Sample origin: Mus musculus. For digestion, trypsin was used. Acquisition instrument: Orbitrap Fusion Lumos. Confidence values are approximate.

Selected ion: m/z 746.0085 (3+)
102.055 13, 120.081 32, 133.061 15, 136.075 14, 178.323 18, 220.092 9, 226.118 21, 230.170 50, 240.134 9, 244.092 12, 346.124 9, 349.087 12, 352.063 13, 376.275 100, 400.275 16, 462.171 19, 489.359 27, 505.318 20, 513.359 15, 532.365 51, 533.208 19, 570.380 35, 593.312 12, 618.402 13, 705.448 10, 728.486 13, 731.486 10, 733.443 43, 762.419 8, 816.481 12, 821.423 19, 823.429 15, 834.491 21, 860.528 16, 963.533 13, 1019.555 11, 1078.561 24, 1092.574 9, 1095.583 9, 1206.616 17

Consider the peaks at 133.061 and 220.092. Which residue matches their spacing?
Peak-to-peak difference 87.031; matches serine (S), residue mass 87.032.

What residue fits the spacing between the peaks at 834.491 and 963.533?
The interval measures 129.042 and matches glutamate (E), residue mass 129.043.

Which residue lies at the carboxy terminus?
Asparagine, symbol N.

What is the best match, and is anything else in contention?
(+229.16)-GILGYTEDQVVSC(+45.99)DFNSN
Conf.: firm

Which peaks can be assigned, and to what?
cleaved tag 230.170
b5 733.443
b4 570.380
F immonium 120.081
b8 1078.561
b6 834.491
b9 1206.616
b2 400.275
b3 513.359
y1 133.061
Y immonium 136.075
E immonium 102.055
SC(+45.99)D internal 352.063
b7 963.533
b6-H2O 816.481
a5 705.448
TED internal 346.124
y2 220.092

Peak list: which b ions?
b2, b3, b4, b5, b6, b7, b8 and b9.

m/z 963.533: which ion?
The ion at m/z 963.533 is b7, corresponding to the first 7 residues (GILGYTE), charge 1+.

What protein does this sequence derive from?
Glyceraldehyde-3-phosphate dehydrogenase (Gapdh, P16858), residues 270 to 287; it is shared, with other genes numbering 4.

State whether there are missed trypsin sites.
It has none.